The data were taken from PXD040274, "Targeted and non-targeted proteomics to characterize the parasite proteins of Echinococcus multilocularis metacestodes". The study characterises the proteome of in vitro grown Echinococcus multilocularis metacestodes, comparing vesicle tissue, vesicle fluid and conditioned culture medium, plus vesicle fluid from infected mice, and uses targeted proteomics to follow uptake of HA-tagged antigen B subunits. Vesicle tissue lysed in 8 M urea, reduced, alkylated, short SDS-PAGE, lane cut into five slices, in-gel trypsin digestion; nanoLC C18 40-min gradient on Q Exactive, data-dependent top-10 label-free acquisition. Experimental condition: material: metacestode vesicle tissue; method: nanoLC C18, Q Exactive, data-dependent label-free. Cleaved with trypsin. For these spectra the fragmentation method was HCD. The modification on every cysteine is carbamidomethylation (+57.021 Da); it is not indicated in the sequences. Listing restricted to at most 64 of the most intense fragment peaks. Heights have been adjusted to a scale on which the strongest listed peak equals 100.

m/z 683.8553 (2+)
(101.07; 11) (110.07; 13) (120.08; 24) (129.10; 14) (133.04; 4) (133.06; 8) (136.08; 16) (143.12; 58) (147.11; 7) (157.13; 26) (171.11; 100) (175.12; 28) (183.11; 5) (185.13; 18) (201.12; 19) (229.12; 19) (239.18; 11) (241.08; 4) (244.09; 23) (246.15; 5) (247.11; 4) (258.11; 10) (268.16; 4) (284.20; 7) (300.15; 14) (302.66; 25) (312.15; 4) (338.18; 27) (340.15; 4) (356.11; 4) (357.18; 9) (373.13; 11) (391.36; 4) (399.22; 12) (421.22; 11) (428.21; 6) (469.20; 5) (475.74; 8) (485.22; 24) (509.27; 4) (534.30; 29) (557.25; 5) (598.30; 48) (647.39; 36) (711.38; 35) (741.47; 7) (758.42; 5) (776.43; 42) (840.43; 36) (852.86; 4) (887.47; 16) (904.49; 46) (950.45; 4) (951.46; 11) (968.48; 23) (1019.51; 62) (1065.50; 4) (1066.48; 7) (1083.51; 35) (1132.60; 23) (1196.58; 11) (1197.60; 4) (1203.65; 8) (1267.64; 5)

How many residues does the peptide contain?
It has 11 residues.

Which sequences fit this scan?
VALDQEILM(+15.99)YR
Match probability: 0.99

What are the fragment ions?
171.11: b2, 1019.51: y8-CH4SO, 143.12: a2, 598.30: y4, 904.49: y7-CH4SO, 776.43: y6-CH4SO, 647.39: y5-CH4SO, 840.43: y6, 711.38: y5, 1083.51: y8, 534.30: y4-CH4SO, 175.12: y1, 338.18: y2, 157.13: int(AL-CO), 485.22: y3, 968.48: y7, 1132.60: y9-CH4SO, 244.09: int(DQ), 229.12: int(LD), 201.12: int(LD-CO), 185.13: int(AL), 136.08: immonium Y, 300.15: int(ALD), 399.22: b4, 373.13: int(DQE), 951.46: y7-NH3, 421.22: y3-CH4SO, 101.07: immonium Q, 258.11: int(QE), 357.18: int(LDQ), 475.74: y7-H2O^2+, 284.20: b3, 1066.48: y8-NH3, 428.21: int(ALDQ), 509.27: b5-H2O, 1065.50: y8-H2O

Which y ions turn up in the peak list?
y1, y2, y3, y4, y5, y6, y7 and y8.

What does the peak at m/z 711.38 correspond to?
The peak at m/z 711.38 is assigned to y5, which represents the last 5 residues (ILMYR), charge 1+.